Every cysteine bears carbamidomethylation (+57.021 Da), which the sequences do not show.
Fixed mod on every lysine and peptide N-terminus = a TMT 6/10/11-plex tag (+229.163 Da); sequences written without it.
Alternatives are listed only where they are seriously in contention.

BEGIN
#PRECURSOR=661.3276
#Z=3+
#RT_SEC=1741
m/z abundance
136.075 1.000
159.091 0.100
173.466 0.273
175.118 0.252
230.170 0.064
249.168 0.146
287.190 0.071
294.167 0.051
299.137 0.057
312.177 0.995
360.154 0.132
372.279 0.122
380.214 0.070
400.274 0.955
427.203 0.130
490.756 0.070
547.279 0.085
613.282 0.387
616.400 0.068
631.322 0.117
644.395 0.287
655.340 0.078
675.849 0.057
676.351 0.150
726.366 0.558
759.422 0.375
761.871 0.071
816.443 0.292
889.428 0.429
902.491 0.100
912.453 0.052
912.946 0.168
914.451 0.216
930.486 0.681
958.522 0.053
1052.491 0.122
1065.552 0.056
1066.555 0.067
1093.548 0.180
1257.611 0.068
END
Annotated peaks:
175.118: y1 +R
312.177: y2 +H
427.203: y3 +D
613.282: y4 +W
726.366: y5 +L
889.428: y6 +Y
1052.491: y7 +Y
287.190: b1 +G
400.274: b2 +L
644.395: b4 +PF
759.422: b5 +D
816.443: b6 +G
930.486: b7 +N
1093.548: b8 +Y
294.167: y2-18
372.279: a2
616.400: a4
902.491: a7
1065.552: a8
360.154: PFD internal
136.075: Y immonium
159.091: W immonium
230.170: cleaved tag
1066.555: a8 iso1
ID: GLPFDGNYYLWDHR
Assignment confidence: near certain
Runners-up: nothing close
Modified residues: only the fixed ones; Formula: C91[13C]4H129N22[15N]O24; Calculated monoisotopic mass: 1980.9685 Da; Share of listed intensity explained: 81%; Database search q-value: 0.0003; Source protein: Metalloendopeptidase-like protein (CTHT_0036690, G0S7K9); Residues: 341-354; Organism: Chaetomium thermophilum; Neutral mass: 1980.961 Da; Stretches of unproven order: P3-F4

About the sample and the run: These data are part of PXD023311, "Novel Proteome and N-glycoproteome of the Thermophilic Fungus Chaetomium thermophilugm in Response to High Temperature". Derived from Thermochaetoides thermophila. The sample: strain: CGMCC 3.17990; material: mycelium; medium: CCM medium; time: 3 days growth; temperature: 30, 50 and 55 °C mixed in one TMT set; fraction: 12. The digesting enzyme was trypsin. The spectra come from Q Exactive Plus, and fragmentation was by HCD.